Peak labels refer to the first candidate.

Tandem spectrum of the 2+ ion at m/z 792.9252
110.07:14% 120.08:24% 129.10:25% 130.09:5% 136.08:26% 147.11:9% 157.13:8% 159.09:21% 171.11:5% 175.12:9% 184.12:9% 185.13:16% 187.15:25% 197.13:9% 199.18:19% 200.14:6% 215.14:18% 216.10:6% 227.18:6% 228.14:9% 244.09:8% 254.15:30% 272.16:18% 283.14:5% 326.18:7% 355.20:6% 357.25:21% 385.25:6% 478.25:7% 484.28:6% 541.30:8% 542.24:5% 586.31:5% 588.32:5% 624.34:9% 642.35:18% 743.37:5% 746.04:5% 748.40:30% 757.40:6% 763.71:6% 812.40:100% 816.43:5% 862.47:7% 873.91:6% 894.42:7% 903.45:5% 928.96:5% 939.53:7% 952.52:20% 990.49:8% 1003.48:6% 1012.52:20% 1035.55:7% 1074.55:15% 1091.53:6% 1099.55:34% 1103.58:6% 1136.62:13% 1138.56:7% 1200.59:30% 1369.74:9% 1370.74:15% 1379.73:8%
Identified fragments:
- y3 +LGH, 326.18
- y5 +M(ox)I, 586.31
- y7 +PE, 812.40
- y9 +SI, 1012.52
- y10 +S, 1099.55
- y11 +T, 1200.59
- b2 +LT, 215.14
- b3 +G, 272.16
- b4 +L, 385.25
- y7-CH4SO, 748.40
- y10-CH4SO, 1035.55
- b2-H2O, 197.13
- b3-H2O, 254.15
- b7-H2O, 642.35
- a2, 187.15
- a4, 357.25
- imm H, 110.07
Best hit: LTGLTSSIPEM(ox)ILGH, confident, 99%
Mods: oxidation on M11
Bonds covered: 8 of 14
Organism: Homo sapiens
Order not fixed by the main ion series: L1-T2, S7-I8, P9-E10, M11-I12, L13-H15

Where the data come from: The biological material was derived from Homo sapiens. Dissociation method: HCD.